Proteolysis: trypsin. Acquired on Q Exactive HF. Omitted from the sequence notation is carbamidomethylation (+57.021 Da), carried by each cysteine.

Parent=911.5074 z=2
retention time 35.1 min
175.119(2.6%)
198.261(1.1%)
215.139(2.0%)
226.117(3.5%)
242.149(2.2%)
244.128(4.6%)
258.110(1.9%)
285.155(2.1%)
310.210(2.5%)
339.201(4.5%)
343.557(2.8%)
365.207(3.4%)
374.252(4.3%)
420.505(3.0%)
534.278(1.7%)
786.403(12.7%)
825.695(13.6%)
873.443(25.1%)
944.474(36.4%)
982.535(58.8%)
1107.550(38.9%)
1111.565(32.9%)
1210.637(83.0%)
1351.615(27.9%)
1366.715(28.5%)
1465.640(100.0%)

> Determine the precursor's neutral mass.
1821.000 Da, i.e. (m/z − 1.00728) × 2.

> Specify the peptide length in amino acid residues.
A total of 17 residues.

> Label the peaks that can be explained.
mz,ion
175.119,y1+ +R
374.252,y3+ +KA
786.403,y7+
982.535,y9+ +PV
1111.565,y10+ +E
1210.637,y11+ +V
1366.715,y13+ +GV
215.139,b2+ +LT
310.210,b3-H2O+
242.149,int(LQ)
244.128,int(DK)
285.155,int(QGV)

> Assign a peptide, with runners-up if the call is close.
1. LTLQGVVEPVPEADKAR 99%

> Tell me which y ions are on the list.
y1, y3, y7, y9, y10, y11 and y13.

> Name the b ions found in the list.
b2.

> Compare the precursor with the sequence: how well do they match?
From the calculated m/z, 911.5071, an error of +0.3 ppm follows.